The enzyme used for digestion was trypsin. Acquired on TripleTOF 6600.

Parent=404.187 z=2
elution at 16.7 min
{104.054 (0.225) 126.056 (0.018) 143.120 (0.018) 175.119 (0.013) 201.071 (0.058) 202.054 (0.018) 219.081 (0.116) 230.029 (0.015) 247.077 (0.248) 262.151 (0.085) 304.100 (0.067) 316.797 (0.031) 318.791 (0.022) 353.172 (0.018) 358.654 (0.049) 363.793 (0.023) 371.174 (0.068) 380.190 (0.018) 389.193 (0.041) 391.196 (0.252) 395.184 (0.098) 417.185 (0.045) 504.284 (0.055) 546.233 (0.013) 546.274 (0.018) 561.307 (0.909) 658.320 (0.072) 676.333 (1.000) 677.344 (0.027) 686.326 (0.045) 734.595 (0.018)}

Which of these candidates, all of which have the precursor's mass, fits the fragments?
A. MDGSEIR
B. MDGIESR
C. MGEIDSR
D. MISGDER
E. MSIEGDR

Answer B: MDGIESR.

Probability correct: 99%
Marked peaks:
| m/z | ion |
|---|---|
| 104.054 | imm(M) |
| 175.119 | y1 |
| 219.081 | a2 |
| 247.077 | b2 |
| 262.151 | y2 |
| 304.100 | b3 |
| 391.196 | y3 |
| 395.184 | precursor-H2O++ |
| 417.185 | b4 |
| 504.284 | y4 |
| 546.233 | b5 |
| 561.307 | y5 |
| 658.320 | y6-H2O |
| 676.333 | y6 |